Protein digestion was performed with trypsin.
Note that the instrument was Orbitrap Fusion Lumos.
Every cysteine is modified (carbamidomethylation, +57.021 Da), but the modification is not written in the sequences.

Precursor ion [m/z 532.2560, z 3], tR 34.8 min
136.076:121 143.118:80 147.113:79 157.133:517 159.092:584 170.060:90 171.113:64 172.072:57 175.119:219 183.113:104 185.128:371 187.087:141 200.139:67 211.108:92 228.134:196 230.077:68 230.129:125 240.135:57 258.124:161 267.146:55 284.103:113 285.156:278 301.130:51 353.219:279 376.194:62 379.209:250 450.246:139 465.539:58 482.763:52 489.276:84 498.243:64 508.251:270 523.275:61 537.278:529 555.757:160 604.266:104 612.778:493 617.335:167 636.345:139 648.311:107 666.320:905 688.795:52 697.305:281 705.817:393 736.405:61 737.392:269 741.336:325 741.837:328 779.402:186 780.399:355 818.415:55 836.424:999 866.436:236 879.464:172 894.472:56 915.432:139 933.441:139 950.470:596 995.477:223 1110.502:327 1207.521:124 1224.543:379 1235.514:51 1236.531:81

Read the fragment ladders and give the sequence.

From precursor m/z 532.2560 and charge 3+, the neutral mass comes to 1593.746 Da.

Take water plus a proton (19.018) as the start and read the y series from the C-terminus:
y1 175.119: +156.101 = R
y3 379.209: +204.090 = tentatively F + G, order unknown
y4 508.251: +129.042 = E
y5 636.345: +128.094 = K
y6 737.392: +101.047 = T
y7 866.436: +129.044 = E
y8 995.477: +129.041 = E
y9 1110.502: +115.025 = D
y10 1224.543: +114.041 = N
Last y -> MH+ (whole peptide): 370.21 = an unresolved gap

Together the steps give [370.21 Da]NDEETKE[204.090 Da]R, with each open stretch written as its mass.

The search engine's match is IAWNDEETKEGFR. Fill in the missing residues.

370.21: IAW, 370.200 by calculation
204.090: GF, 204.090 by calculation
Total: 1593.742 Da calculated, 1593.746 Da from the precursor.

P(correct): 99%
Fragment ions: {"159.092": "imm. W", "157.133": "a2", "612.778": "y10++", "705.817": "y11++", "1224.543": "y10", "185.128": "b2", "741.837": "y12++ isotope", "1110.502": "y9", "741.336": "y12++", "697.305": "y11-NH3++", "508.251": "y4", "737.392": "y6", "379.209": "y3", "866.436": "y7", "995.477": "y8", "175.119": "y1", "258.124": "int. AW", "555.757": "y9++", "636.345": "y5", "230.129": "int. AW-CO", "1207.521": "y10-NH3", "604.266": "y10-NH3++", "230.077": "int. ND", "498.243": "y8++", "301.130": "int. WN"}